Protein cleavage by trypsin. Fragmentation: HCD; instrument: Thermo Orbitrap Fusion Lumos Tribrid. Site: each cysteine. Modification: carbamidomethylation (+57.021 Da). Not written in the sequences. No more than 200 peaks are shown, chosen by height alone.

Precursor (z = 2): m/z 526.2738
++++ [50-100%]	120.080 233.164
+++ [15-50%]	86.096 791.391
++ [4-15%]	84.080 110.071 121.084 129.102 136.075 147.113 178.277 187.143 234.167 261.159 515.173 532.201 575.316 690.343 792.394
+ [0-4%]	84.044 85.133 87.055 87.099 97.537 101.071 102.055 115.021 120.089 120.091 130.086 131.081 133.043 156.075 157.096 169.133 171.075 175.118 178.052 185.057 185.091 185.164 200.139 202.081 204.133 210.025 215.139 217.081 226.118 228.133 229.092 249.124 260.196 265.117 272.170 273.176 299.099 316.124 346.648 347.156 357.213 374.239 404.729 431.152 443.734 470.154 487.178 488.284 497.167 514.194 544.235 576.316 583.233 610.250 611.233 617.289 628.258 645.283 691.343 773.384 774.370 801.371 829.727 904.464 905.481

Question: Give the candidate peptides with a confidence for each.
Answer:
1. FLTDSNNIK (99%)

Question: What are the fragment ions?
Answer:
84.080 imm(K-NH3)
86.096 imm(L/I)
87.055 imm(N)
87.099 imm(L/I) M+1
120.080 imm(F)
121.084 imm(F) M+1
129.102 y1-H2O
130.086 y1-NH3
147.113 y1
187.143 int(LT-CO)
200.139 int(NI-CO)
202.081 int(SN)
215.139 int(LT)
217.081 int(TD)
228.133 int(NI)
229.092 int(NN)
233.164 a2
234.167 a2 M+1
260.196 y2
261.159 b2
316.124 int(SNN)
357.213 y3-NH3
374.239 y3
431.152 int(DSNN)
443.734 y8-H2O^2
488.284 y4
575.316 y5
576.316 y5 M+1
690.343 y6
691.343 y6 M+1
773.384 y7-H2O
774.370 y7-NH3
791.391 y7
792.394 y7 M+1
904.464 y8